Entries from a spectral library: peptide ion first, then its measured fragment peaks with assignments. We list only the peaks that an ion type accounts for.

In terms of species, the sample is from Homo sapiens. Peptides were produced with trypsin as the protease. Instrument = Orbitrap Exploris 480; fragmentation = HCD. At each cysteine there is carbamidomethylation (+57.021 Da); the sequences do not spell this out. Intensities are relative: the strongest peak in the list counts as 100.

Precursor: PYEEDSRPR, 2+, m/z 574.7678
136.075  26 = immonium Y
157.110  6 = y1-H2O
175.119  34 = y1
233.128  100 = a2
255.145  5 = y2-NH3
258.156  34 = y4^2+
261.123  41 = b2
272.171  36 = y2
293.113  7 = internal YE
380.191  19 = y6^2+
390.165  21 = b3
444.711  12 = y7^2+
498.279  17 = y4-NH3
515.304  52 = y4
519.204  6 = b4
526.243  43 = y8^2+
565.765  25 = precursor-H2O^2+
566.260  43 = precursor-NH3^2+
613.305  10 = y5-NH3
630.330  14 = y5
634.232  25 = b5
741.365  5 = y6-H2O
742.347  17 = y6-NH3
759.372  15 = y6
870.402  10 = y7-H2O
871.390  43 = y7-NH3
877.362  14 = b7
888.415  34 = y7
974.419  5 = b8
1033.468  8 = y8-H2O
1034.454  35 = y8-NH3
1035.465  36 = y8-NH3 isotope
1051.480  26 = y8
Probability: 99%

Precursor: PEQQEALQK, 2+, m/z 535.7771
129.102  71 = y1-H2O
130.086  40 = y1-NH3
147.113  73 = y1
199.107  100 = a2
227.102  54 = b2
240.098  18 = internal EQ-H2O
242.150  14 = internal LQ
257.161  24 = y2-H2O
258.110  12 = internal EQ
258.145  39 = y2-NH3
275.171  30 = y2
355.161  42 = b3
368.155  10 = internal EQQ-H2O
386.166  8 = internal EQQ
388.254  21 = y3
413.725  11 = y7-H2O^2+
459.293  29 = y4
483.218  20 = b4
527.260  15 = precursor-NH3^2+
588.335  25 = y5
612.259  19 = b5
665.284  8 = b6-H2O
666.274  9 = b6-NH3
683.301  40 = b6
699.359  20 = y6-NH3
716.389  20 = y6
768.383  8 = a7
779.362  19 = b7-NH3
796.374  12 = b7
826.444  20 = y7-H2O
827.423  43 = y7-NH3
844.452  42 = y7
955.479  13 = y8-H2O
973.499  56 = y8
Probability: 99%

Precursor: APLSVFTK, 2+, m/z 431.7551
120.081  26 = immonium F
129.103  20 = y1-H2O
141.103  57 = a2
147.114  15 = y1
169.098  37 = b2
183.150  75 = internal PL-CO
211.144  16 = internal PL
248.160  29 = y2
282.181  16 = b3
387.238  11 = y7-H2O^2+
395.230  28 = y3
396.240  84 = y7^2+
494.290  18 = y4
581.333  94 = y5
694.419  100 = y6
Probability: 99%